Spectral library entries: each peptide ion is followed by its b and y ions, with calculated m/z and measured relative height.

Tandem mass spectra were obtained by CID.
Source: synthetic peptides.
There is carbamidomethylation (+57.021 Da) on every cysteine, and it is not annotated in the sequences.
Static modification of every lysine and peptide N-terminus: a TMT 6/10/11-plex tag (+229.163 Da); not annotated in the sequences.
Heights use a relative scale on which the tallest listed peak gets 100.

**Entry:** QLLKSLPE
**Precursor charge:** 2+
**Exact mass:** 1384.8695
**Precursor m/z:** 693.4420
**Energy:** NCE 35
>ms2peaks
> 1141.771 | 5 b6+
> 1028.655 | 6 y7+
> 915.571 | 3 y6+
> 802.487 | 3 y5+
> 619.915 | 2 b7++
> 584.397 | 3 b3+
> 571.389 | 100 b6++
> 514.831 | 32 y7++
> 471.313 | 14 b2+
> 358.197 | 4 y3+
> 245.113 | 3 y2+
END

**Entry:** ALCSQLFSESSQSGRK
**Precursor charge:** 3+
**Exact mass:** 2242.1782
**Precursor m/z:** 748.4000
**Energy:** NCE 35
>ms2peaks
> 1439.704 | 4 b11+
> 1341.696 | 14 y10+
> 1265.640 | 29 b9+
> 1194.628 | 18 y9+
> 1136.597 | 7 b8+
> 1107.596 | 7 y8+
> 1049.565 | 29 b7+
> 978.553 | 25 y7+
> 971.996 | 100 y15++
> 934.462 | 29 b15++
> 915.454 | 82 y14++
> 902.497 | 54 b6+
> 891.521 | 11 y6+
> 835.439 | 36 y13++
> 804.489 | 18 y5+
> 791.923 | 39 y12++
> 789.413 | 36 b5+
> 727.894 | 61 y11++
> 676.430 | 18 y4+
> 671.352 | 14 y10++
> 661.354 | 21 b4+
> 597.817 | 21 y9++
> 589.398 | 14 y3+
> 574.322 | 39 b3+
> 554.301 | 14 y8++
> 489.780 | 68 y7++
> 414.291 | 29 b2+
> 376.276 | 36 y1+
> 301.207 | 29 b1+
> 295.203 | 4 y3++
> 266.692 | 4 y2++
END

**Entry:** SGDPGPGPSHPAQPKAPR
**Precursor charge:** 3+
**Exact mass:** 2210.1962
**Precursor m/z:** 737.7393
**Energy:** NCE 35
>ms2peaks
> 1118.543 | 2 b10+
> 1093.668 | 11 y8+
> 981.484 | 2 b9+
> 919.497 | 1 y16++
> 861.984 | 100 y15++
> 813.457 | 62 y14++
> 797.399 | 6 b7+
> 784.947 | 12 y13++
> 707.909 | 5 y11++
> 659.383 | 2 y10++
> 643.325 | 3 b5+
> 615.867 | 2 y9++
> 559.775 | 1 b10++
> 547.338 | 7 y8++
> 489.251 | 48 b3+
> 374.224 | 1 b2+
END

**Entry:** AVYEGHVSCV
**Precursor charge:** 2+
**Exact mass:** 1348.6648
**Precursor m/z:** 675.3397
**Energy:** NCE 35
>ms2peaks
> 1072.562 | 9 b8+
> 1049.472 | 2 y9+
> 985.530 | 38 b7+
> 950.404 | 4 y8+
> 886.462 | 31 b6+
> 787.340 | 3 y7+
> 749.403 | 23 b5+
> 692.382 | 20 b4+
> 658.298 | 24 y6+
> 616.800 | 64 b9++
> 601.276 | 5 y5+
> 563.339 | 8 b3+
> 536.785 | 63 b8++
> 525.240 | 2 y9++
> 493.269 | 60 b7++
> 475.705 | 14 y8++
> 464.217 | 6 y4+
> 443.735 | 100 b6++
> 400.276 | 6 b2+
> 365.149 | 11 y3+
> 329.652 | 3 y6++
> 301.207 | 4 b1+
> 278.117 | 7 y2+
END

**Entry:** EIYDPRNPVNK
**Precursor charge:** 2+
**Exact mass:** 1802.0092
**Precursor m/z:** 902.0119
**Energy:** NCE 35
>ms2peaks
> 1117.584 | 1 b7+
> 1053.637 | 100 y7+
> 800.483 | 3 y5+
> 750.387 | 99 b4+
> 722.909 | 4 y10++
> 686.440 | 4 y4+
> 635.360 | 2 b3+
> 527.322 | 48 y7++
> 490.319 | 1 y2+
> 472.297 | 2 b2+
> 376.276 | 2 y1+
> 359.213 | 2 b1+
END

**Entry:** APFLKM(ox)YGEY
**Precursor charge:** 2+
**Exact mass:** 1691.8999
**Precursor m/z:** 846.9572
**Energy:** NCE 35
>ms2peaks
> 1392.707 | 100 y9+
> 1295.654 | 4 y8+
> 1162.706 | 1 b6+
> 1148.586 | 12 y7+
> 1035.502 | 17 y6+
> 1015.670 | 13 b5+
> 756.420 | 93 b9++
> 696.857 | 67 y9++
> 691.899 | 20 b8++
> 678.244 | 3 y5+
> 663.388 | 21 b7++
> 658.413 | 17 b4+
> 581.857 | 20 b6++
> 574.797 | 7 y7++
> 545.328 | 12 b3+
> 531.209 | 1 y4+
> 518.255 | 3 y6++
> 508.339 | 39 b5++
> 398.260 | 1 b2+
> 301.207 | 60 b1+
END

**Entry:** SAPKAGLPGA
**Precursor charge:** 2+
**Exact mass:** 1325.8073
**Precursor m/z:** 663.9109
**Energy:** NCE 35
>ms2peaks
> 1083.693 | 12 b7+
> 1010.620 | 3 y9+
> 970.609 | 3 b6+
> 939.582 | 9 y8+
> 913.587 | 2 b5+
> 842.530 | 2 y7+
> 619.387 | 9 b9++
> 590.876 | 4 b8++
> 542.350 | 100 b7++
> 485.292 | 15 b3+
> 457.297 | 5 b5++
> 388.239 | 5 b2+
> 317.202 | 4 b1+
> 244.129 | 5 y3+
END